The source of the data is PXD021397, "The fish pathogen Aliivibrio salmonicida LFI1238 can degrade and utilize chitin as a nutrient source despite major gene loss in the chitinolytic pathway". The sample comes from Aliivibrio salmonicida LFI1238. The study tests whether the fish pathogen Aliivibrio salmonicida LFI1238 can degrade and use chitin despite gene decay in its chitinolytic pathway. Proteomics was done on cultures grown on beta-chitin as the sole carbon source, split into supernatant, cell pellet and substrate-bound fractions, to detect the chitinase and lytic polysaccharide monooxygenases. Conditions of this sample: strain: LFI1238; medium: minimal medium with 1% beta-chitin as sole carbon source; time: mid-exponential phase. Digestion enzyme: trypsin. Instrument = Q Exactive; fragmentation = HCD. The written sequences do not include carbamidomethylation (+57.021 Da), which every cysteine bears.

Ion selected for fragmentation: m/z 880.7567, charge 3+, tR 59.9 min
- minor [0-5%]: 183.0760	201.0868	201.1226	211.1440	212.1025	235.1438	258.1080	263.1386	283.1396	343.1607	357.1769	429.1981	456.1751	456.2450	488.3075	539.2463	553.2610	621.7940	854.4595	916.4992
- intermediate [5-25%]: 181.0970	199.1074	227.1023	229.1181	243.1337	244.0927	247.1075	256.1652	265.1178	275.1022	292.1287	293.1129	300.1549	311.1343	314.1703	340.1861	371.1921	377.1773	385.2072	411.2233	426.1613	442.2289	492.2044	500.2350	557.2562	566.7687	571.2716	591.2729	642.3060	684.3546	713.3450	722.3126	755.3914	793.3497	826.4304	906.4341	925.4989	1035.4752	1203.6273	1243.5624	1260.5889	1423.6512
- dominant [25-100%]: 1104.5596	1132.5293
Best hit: AAIEADLAAVYEYQPELAMVDSDR (prob. 99%)
Monoisotopic mass: 2639.2425 Da
Error: +2.2 ppm
Intensity explained: 74%
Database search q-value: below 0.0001
Protein match: Isocitrate dehydrogenase [NADP] (icd, B6EIM0)
Position in protein: 315-338
Taxon: Aliivibrio salmonicida
Neutral mass: 2639.248 Da
Order taken from the database: A1-I3, Y11-E12, S22-R24
Annotated peaks: 199.11 (internal PE-CO); 201.12 (internal DL-CO); 227.10 (internal PE); 229.12 (internal DL); 235.14 (internal VY-CO); 243.13 (internal IE); 256.17 (b3); 263.14 (internal VY); 265.12 (internal YE-CO); 275.10 (internal YE-H2O); 292.13 (internal YQ); 293.11 (internal YE); 300.15 (internal ADL); 314.17 (internal AIE); 340.19 (internal PEL); 371.19 (internal ADLA); 377.18 (y3); 385.21 (b4); 411.22 (internal PELA); 429.20 (internal IEAD); 456.18 (internal YEY); 456.25 (b5); 492.20 (y4); 553.26 (b6-H2O); 566.77 (y10++); 571.27 (b6); 591.27 (y5); 621.79 (y11-H2O++); 684.35 (b7); 722.31 (y6); 755.39 (b8); 793.35 (y7); 826.43 (b9); 906.43 (y8); 925.50 (b10); 1035.48 (y9); 1132.53 (y10); 1243.56 (y11-NH3); 1260.59 (y11); 1423.65 (y12)
Apparently also in the isolation window: EAGADLVGMEDLAELVK (2+, m/z 880.44): 201.09 (b2); 258.11 (b3); 488.31 (y4); 557.26 (b6); 713.35 (b8); 916.50 (y8); 1104.56 (y10); 1203.63 (y11)